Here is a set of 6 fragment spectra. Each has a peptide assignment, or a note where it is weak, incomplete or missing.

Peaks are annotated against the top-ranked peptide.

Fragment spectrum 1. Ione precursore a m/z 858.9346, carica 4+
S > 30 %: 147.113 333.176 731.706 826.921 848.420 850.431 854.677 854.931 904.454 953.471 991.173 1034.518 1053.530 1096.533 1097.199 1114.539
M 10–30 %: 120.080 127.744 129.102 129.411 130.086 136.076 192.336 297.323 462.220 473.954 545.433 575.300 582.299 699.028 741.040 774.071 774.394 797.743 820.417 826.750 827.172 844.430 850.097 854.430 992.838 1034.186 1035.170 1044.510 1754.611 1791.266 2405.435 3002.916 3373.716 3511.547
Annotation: no ion series assigned
Best match: no confident match

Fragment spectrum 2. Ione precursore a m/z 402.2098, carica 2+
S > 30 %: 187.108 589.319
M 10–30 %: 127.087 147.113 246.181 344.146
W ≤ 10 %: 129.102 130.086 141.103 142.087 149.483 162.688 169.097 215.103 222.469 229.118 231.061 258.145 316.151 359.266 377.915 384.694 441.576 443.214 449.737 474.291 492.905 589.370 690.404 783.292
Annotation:
m/z 147.113: y1
m/z 246.181: y2
m/z 359.266: y3
m/z 474.291: y4
m/z 589.319: y5
m/z 215.103: b2
m/z 129.102: y1-H2O
m/z 130.086: y1-NH3
m/z 187.108: a2
m/z 229.118: int(DL)
m/z 231.061: int(DD)
m/z 344.146: int(DDL)
m/z 443.214: int(VDDL)
Best match: DVDDLVK
Confidence: 90%
Other contenders: n/a
Monoisotopic mass: 802.4072 Da; Share of listed intensity explained: 80%; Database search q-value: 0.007; Species: Trichoplusia ni

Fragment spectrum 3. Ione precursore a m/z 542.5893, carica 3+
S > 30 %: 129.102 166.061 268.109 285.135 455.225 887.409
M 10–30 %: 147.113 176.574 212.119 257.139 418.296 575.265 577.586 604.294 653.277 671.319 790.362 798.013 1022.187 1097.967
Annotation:
m/z 147.113: y1
m/z 604.294: y5
m/z 790.362: y7
m/z 887.409: y8
m/z 671.319: y12²⁺
m/z 285.135: b2
m/z 129.102: y1-H2O
m/z 257.139: a2
m/z 455.225: int(PDKN)
Best match: FHPDKNPGEAEQEK
Confidence: 90%
Other contenders: n/a
Monoisotopic mass: 1624.7481 Da; Share of listed intensity explained: 65%; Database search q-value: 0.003; Species: Trichoplusia ni

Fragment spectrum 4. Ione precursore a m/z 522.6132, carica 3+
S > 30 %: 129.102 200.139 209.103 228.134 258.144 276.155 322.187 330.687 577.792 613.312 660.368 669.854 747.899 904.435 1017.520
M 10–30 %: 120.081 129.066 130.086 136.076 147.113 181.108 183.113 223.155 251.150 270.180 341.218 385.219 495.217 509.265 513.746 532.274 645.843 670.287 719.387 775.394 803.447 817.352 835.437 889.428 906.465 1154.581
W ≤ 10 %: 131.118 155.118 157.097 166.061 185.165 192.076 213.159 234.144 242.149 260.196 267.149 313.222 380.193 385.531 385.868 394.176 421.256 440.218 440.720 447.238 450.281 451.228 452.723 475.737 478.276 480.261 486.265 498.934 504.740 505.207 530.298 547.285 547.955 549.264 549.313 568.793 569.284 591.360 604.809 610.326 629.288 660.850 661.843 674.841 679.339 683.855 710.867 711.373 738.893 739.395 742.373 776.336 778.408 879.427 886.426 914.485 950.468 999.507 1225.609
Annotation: no ion series assigned
Best match: unknown

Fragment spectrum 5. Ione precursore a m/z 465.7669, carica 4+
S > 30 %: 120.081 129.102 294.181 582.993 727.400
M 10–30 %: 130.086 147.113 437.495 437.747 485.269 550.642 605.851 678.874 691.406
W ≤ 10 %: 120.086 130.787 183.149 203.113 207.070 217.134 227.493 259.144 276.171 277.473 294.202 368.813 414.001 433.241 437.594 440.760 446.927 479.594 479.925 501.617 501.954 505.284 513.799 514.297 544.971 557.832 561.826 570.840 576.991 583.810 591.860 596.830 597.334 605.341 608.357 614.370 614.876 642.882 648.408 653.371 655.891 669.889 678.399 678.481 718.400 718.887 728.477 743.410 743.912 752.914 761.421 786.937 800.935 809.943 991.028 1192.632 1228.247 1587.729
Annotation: no ion series assigned
Best match: unknown

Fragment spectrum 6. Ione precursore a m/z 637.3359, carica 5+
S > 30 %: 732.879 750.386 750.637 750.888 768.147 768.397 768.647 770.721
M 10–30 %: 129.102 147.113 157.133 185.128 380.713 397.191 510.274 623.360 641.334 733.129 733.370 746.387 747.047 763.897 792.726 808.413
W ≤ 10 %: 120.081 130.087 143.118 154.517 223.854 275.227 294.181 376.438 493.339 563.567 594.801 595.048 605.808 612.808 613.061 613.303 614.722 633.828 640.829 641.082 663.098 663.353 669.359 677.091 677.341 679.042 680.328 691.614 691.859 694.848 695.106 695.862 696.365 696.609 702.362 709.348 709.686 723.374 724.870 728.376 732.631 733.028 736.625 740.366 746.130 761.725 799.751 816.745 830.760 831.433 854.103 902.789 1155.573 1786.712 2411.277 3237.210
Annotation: no ion series assigned
Best match: no reliable match

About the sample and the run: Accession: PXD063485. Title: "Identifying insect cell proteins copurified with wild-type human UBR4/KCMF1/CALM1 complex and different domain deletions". The origin of the sample is Trichoplusia ni. Sample conditions: strain: High Five cells; material: purified recombinant human UBR4/KCMF1/CALM1 complex with copurified insect proteins; extract: HisTrap affinity and size-exclusion purification. Peptides were produced with trypsin as the protease. Note that the data were acquired on Orbitrap Exploris 480 with HCD fragmentation.